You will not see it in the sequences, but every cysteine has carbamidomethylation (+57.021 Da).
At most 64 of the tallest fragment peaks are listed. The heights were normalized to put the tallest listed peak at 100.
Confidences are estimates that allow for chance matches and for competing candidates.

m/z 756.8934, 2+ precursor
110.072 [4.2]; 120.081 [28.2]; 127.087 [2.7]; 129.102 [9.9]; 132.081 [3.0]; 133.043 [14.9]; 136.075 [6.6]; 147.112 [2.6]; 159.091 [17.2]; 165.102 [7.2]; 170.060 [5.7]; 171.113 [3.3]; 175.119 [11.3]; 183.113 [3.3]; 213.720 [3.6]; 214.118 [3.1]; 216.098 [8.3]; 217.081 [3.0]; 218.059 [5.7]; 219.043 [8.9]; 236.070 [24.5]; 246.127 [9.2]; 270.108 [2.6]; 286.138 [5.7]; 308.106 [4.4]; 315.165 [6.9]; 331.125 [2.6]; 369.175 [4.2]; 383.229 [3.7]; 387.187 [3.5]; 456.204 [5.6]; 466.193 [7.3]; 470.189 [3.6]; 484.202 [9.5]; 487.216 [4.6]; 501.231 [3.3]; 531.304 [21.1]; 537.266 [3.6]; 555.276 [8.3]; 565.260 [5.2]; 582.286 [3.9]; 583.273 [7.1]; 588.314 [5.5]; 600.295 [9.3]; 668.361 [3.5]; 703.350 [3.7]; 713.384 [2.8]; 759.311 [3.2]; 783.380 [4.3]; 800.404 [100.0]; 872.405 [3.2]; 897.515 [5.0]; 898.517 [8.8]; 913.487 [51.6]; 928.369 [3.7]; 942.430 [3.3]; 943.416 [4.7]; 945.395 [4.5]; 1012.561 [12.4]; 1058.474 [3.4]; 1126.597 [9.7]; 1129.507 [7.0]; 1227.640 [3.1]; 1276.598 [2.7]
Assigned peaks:
159.091 immonium W
171.113 b2
175.119 y1
214.118 int. NV
216.098 int. TN
217.081 int. DT
270.108 int. PGD
286.138 b3
315.165 int. TNV
331.125 int. DTN
369.175 b4-18
387.187 b4
484.202 b5-17
501.231 b5
531.304 y4
582.286 b6-18
583.273 b6-17
600.295 b6
703.350 y6
713.384 b7
783.380 y7-17
800.404 y7
913.487 y8
1012.561 y9
1126.597 y10
1227.640 y11
Hits: {"LGDTNVLPGDVAWR": "99%"}
Mods: none | Precursor mass error: -0.7 ppm | Bond coverage: 9 of 13 | Protein match: Alanine--tRNA ligase (DPMN_169393, A0A9D4DV47) | Residues: 240-253 | Species: Dreissena polymorpha | Observed mass: 1511.772 Da | Order not shown by the fragments: L1-G2, G9-D10, V11-W13

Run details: Taxonomy: Dreissena polymorpha. The peptides come from proteins digested with trypsin. MS instrument: Q Exactive.